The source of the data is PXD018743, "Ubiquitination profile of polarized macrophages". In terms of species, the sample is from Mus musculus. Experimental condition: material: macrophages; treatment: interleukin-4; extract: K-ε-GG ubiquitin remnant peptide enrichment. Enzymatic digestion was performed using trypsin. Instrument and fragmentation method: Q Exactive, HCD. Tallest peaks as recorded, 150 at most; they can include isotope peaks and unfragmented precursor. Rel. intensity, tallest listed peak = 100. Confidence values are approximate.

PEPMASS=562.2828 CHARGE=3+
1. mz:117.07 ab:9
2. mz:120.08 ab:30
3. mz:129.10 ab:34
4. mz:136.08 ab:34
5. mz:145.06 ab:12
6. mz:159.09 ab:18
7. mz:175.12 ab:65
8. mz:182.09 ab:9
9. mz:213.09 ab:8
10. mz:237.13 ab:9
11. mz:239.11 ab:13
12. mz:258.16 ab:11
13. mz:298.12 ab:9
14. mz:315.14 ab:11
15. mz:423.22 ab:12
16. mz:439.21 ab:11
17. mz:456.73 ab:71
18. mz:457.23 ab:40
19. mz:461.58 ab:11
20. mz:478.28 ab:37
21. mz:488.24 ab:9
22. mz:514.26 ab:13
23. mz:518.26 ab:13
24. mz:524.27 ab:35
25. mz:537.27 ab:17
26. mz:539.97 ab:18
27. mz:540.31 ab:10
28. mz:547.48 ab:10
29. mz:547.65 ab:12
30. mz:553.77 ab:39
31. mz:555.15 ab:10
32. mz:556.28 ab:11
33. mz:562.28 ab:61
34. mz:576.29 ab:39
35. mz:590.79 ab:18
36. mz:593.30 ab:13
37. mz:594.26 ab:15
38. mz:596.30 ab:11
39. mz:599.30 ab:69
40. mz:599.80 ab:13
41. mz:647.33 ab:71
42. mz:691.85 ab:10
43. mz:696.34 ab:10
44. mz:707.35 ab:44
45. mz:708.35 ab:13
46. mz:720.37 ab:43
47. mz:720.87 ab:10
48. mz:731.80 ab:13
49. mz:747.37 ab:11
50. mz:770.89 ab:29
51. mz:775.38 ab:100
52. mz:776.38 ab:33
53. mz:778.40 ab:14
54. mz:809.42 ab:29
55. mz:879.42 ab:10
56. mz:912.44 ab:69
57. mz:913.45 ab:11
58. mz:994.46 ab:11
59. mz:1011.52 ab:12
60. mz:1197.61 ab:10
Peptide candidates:
1. GSTK(gg)WVHQAC(cam)LQR [99%]
Mods: a diglycine remnant of ubiquitin on K4 and carbamidomethylation on C10
Formula: C71H113N25O21S
Monoisotopic mass: 1683.8264 Da
Error: +0.1 ppm
Bonds covered: 9 of 12
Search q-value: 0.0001
Source protein: E3 ubiquitin-protein ligase MARCHF5 (Marchf5, Q3KNM2)
Location: 37-49
Residues whose order the peaks leave open: G1-S2, C10-Q12
Fragment annotation: 775.38 [y6]; 456.73 [y7^2+]; 647.33 [y5]; 912.44 [y7]; 599.30 [y9^2+]; 175.12 [y1]; 562.28 [precursor^3+]; 720.37 [y10^2+]; 457.23 [y7^2+ iso1]; 576.29 [y4]; 776.38 [y6 iso1]; 770.89 [y11^2+]; 159.09 [imm W]; 590.79 [y9-17^2+]; 599.80 [y9^2+ iso1]; 514.26 [y11^3+]; 1011.52 [y8]; 145.06 [b2]; 913.45 [y7 iso1]; 556.28 [precursor-18^3+]; 720.87 [y10^2+ iso1]; 1197.61 [y9]; 117.07 [a2]; 237.13 [internal-VH]; 488.24 [b4]